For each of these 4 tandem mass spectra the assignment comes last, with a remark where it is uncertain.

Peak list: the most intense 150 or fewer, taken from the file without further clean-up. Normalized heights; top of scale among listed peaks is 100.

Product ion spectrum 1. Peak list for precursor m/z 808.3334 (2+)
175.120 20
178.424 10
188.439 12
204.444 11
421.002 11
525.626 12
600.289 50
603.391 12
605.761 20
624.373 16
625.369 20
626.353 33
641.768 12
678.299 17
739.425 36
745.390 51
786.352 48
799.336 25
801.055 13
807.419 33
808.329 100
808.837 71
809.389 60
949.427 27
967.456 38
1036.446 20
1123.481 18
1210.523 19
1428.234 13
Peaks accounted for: nothing assigned
ID: not identified
Precursor neutral mass: 1614.652 Da

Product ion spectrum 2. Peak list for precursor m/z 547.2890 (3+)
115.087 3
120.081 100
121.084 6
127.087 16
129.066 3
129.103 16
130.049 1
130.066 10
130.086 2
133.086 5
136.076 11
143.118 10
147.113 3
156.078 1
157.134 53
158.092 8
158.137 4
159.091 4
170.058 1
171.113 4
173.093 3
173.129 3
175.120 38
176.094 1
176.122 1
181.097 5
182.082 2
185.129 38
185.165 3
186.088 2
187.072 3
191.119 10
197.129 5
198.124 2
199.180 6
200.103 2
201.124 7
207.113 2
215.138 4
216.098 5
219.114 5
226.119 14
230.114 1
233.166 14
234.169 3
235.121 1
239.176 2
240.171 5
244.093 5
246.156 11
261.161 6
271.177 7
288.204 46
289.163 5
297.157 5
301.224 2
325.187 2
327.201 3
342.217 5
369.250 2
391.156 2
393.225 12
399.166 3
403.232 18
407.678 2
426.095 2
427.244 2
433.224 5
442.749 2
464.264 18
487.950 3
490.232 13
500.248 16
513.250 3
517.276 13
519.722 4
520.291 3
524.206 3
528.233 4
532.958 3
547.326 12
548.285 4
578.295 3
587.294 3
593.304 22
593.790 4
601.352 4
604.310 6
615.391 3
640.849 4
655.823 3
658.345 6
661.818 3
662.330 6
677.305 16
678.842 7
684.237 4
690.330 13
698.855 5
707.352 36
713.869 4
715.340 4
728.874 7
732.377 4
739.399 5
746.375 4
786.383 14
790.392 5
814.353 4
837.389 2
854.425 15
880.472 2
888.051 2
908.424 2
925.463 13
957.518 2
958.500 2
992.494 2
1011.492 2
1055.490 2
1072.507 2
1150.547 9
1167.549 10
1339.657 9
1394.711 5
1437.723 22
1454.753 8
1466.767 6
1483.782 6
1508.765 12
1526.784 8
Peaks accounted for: nothing assigned
ID: not identified
Precursor neutral mass: 1638.845 Da

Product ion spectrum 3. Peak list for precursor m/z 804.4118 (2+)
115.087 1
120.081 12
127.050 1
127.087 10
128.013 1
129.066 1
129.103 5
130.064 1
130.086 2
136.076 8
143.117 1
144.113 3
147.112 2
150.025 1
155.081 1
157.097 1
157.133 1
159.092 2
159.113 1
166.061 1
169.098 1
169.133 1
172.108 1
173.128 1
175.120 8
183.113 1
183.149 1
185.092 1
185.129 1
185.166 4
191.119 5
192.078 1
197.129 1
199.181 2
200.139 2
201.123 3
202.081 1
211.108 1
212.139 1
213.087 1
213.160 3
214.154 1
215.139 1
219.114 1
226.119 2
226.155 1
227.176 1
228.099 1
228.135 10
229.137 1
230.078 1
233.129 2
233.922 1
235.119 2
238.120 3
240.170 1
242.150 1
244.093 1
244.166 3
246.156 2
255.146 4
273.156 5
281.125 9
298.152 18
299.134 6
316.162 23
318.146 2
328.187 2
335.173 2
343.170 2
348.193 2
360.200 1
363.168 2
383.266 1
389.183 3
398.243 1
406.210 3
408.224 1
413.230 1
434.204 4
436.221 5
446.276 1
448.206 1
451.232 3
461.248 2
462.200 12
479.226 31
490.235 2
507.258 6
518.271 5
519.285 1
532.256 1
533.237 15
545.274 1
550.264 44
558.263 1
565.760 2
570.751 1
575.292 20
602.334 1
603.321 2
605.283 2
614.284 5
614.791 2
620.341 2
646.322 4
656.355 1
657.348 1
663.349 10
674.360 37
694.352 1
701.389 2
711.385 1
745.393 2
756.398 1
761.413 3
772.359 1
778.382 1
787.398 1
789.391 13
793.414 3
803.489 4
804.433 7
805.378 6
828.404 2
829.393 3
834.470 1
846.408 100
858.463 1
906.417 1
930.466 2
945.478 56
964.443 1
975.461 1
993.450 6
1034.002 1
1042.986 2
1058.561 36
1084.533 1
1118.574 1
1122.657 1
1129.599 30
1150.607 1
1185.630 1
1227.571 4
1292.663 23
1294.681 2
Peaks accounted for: nothing assigned
ID: no confident match
Precursor neutral mass: 1606.809 Da

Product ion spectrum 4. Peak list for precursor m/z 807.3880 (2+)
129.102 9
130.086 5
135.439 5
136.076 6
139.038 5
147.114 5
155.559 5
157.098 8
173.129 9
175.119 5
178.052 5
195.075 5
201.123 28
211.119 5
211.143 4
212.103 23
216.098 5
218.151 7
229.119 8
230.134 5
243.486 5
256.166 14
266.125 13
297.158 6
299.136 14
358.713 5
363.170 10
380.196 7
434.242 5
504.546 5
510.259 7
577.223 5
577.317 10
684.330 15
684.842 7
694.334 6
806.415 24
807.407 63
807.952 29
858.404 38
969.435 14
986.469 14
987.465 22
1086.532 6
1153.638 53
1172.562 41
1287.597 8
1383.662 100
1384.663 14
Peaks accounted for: nothing assigned
ID: not identified
Precursor neutral mass: 1612.761 Da

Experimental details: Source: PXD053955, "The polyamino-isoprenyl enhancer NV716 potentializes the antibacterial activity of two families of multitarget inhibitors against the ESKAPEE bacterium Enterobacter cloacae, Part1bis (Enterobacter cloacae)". Source organism: Enterobacter cloacae. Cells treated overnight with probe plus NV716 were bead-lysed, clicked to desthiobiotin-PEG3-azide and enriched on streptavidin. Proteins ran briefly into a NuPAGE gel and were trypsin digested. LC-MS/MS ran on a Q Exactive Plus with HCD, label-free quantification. Digested with trypsin. Spectra from Q Exactive Plus. The software merged each recognised isotope cluster into one peak at charge 1.